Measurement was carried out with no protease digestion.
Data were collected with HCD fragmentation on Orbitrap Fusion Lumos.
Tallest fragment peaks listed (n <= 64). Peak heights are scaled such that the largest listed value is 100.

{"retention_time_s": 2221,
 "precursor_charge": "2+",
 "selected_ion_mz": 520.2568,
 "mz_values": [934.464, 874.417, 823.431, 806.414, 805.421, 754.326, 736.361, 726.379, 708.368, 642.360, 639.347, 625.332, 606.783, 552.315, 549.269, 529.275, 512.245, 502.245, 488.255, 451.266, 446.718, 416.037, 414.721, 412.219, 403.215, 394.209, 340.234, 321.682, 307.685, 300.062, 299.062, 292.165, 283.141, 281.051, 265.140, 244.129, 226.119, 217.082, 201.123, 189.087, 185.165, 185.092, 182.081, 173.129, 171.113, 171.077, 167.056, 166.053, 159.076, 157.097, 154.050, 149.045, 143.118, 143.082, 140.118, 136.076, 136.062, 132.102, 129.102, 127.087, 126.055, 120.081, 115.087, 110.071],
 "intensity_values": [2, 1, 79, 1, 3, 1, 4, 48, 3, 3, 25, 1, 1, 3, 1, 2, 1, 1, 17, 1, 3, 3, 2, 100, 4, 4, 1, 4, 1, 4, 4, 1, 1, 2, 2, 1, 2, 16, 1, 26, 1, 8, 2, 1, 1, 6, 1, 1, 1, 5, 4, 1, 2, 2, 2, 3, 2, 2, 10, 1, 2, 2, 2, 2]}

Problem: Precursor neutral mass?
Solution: Multiplying (m/z − 1.00728) by 2 gives a neutral mass of 1038.499 Da.

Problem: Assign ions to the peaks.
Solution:
412.219: y7++
823.431: y7
726.379: y6
189.087: a2
639.347: y5
217.082: b2
185.092: int(PS)
157.097: int(PS-CO)
403.215: y7-H2O++
552.315: y4
642.360: int(PSSTRI)
136.076: imm(Y)
708.368: y6-H2O
805.421: y7-H2O
182.081: y1
529.275: int(PSSTR)
934.464: y8-H2O
451.266: y3

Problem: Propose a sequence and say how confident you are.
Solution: SEPSSTRIY [firm, 99%]

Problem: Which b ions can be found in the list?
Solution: b2.

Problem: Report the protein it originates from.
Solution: Carbamoyl-phosphate synthase [ammonia], mitochondrial (CPS1, P31327), residues 844 to 852.

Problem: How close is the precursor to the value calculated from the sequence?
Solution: Calculated m/z: 520.2564; error: +0.8 ppm.